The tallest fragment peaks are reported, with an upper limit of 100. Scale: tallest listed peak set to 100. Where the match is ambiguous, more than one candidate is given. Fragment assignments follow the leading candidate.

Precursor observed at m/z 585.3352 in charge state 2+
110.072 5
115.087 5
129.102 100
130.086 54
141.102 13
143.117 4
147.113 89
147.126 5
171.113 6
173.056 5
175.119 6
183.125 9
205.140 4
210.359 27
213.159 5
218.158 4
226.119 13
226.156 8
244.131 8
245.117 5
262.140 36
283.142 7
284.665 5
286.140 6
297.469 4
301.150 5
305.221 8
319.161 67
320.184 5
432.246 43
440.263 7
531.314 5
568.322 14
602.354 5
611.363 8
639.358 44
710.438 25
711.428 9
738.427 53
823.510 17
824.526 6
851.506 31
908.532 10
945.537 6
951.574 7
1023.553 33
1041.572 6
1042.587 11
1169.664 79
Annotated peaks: 129.102 is y1-H2O, 130.086 is y1-NH3, 143.117 is internal-AV-CO, 147.113 is y1, 171.113 is internal-AV, 173.056 is internal-GD, 183.125 is b1, 213.159 is internal-VL, 244.131 is y2-H2O, 245.117 is y2-NH3, 262.140 is y2, 284.665 is b5(2+), 286.140 is internal-LGD, 301.150 is y3-H2O, 319.161 is y3, 320.184 is b6(2+), 432.246 is y4, 440.263 is b4, 531.314 is y5, 568.322 is b5, 602.354 is y6, 611.363 is a6, 639.358 is b6, 738.427 is b7, 823.510 is a8, 851.506 is b8, 908.532 is b9, 1023.553 is b10, 1169.664 is p
Proposed sequence: [Delta:H(2)C(2)]-RGTVQAVLGDK
Confidence in the match: 0.75
Other possibilities: n/a

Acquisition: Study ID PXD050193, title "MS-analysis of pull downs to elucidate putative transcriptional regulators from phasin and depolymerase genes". The sample material stems from Cupriavidus necator H16. The sample: strain: Re2058/pCB113 (derived from H16); material: promoter pull-down eluate from crude protein extract; medium: mineral salts medium with canola oil and urea; treatment: promoter DNA pull-down. Digestion of the proteins employed trypsin. Instrument | Q Exactive HF. Where isotope peaks gave a fragment's charge, it was converted to its singly charged m/z.